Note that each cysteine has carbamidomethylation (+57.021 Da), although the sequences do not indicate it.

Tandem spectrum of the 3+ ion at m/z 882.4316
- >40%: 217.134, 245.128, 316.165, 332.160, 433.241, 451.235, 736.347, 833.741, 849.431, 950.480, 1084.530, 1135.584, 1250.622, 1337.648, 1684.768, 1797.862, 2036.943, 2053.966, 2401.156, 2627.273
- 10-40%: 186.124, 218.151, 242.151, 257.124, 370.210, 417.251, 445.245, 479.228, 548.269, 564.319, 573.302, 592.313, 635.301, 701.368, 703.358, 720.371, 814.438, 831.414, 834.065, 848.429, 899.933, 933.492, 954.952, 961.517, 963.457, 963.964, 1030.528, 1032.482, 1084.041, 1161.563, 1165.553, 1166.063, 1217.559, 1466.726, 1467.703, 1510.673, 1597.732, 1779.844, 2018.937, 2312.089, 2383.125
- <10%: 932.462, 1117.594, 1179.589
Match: FPAYLQQLSMESN(+0.98)GKTITSDGSAAK (0.99)
Modified residues: deamidation on N13
Formula: C114H181N29O41S
Calculated mass: 2644.2690 Da
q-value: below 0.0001
From protein: Glucose-6-phosphate isomerase (SMACR_00816, A0A8S9A3C7)
Protein positions: 360-384
Organism: Sordaria macrospora
Measured neutral mass: 2644.273 Da
Fragment assignments:
m/z 186.124: GK internal
m/z 217.134: a2
m/z 218.151: y2
m/z 242.151: LQ internal
m/z 245.128: b2
m/z 257.124: QQ internal
m/z 316.165: b3
m/z 332.160: PAY internal
m/z 370.210: LQQ internal
m/z 433.241: y5
m/z 445.245: PAYL internal
m/z 451.235: a4
m/z 479.228: b4
m/z 548.269: y6
m/z 564.319: a5
m/z 573.302: PAYLQ internal
m/z 592.313: b5
m/z 635.301: y7
m/z 720.371: b6
m/z 736.347: y8
m/z 831.414: b7-NH3
m/z 848.429: b7
m/z 849.431: y9
m/z 932.462: y10-H2O
m/z 950.480: y10
m/z 954.952: y19-NH3++
m/z 961.517: b8
m/z 963.457: y19++
m/z 1030.528: b9-H2O
m/z 1084.041: y21++
m/z 1117.594: y12-H2O
m/z 1135.584: y12
m/z 1161.563: b10-H2O
m/z 1165.553: y22++
m/z 1166.063: y22++ 13C
m/z 1179.589: b10
m/z 1250.622: y13
m/z 1337.648: y14
m/z 1510.673: b13
m/z 1597.732: y16
m/z 1684.768: y17
m/z 1779.844: b16-NH3
m/z 1797.862: y18
m/z 2036.943: y20-NH3
m/z 2053.966: y20
m/z 2312.089: y22-H2O
m/z 2383.125: y23-H2O
m/z 2401.156: y23

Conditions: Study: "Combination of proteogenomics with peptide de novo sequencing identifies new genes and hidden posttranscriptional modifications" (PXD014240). organism=Sordaria macrospora. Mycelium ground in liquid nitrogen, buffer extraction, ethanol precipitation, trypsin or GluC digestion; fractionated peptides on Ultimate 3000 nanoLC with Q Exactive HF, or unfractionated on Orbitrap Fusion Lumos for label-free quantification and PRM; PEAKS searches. Sample conditions: strain: R19027 (wild type); genotype: wild type; genome: PRJNA391581; material: mycelium; time: 7 days; medium: BMM liquid medium; method: trypsin digestion, pH 8. Proteins were digested with trypsin.